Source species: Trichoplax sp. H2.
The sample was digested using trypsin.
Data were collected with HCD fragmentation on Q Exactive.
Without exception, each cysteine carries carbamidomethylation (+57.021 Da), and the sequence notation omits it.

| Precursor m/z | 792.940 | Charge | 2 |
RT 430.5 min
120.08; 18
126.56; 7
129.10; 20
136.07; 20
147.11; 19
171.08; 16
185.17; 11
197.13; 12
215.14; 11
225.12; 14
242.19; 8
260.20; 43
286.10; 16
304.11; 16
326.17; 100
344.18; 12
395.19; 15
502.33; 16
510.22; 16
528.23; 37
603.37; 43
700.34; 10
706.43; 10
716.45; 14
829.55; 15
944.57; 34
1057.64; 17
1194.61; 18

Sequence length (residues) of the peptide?
Residues: 14.

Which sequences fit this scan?
[Gln->pyro-Glu]-QLTSDIDLITEILK, firm

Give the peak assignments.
{"b3": 326.17, "y5": 603.37, "y2": 260.20, "b5": 528.23, "y8": 944.57, "y1-H2O": 129.10, "y1": 147.11, "b11-H2O": 1194.61, "y9": 1057.64, "TSD-H2O internal": 286.10, "b5-H2O": 510.22, "TSD internal": 304.11, "y4": 502.33, "y7": 829.55, "b4-H2O": 395.19, "b2": 225.12, "y6": 716.45, "ITE internal": 344.18, "a2": 197.13, "LT internal": 215.14, "y2-H2O": 242.19}

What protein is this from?
HTH La-type RNA-binding domain-containing protein (TRIADDRAFT_54234, B3RRH0, Trichoplax adhaerens), residues 147 to 160.

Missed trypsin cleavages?
None.

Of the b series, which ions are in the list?
b2, b3 and b5.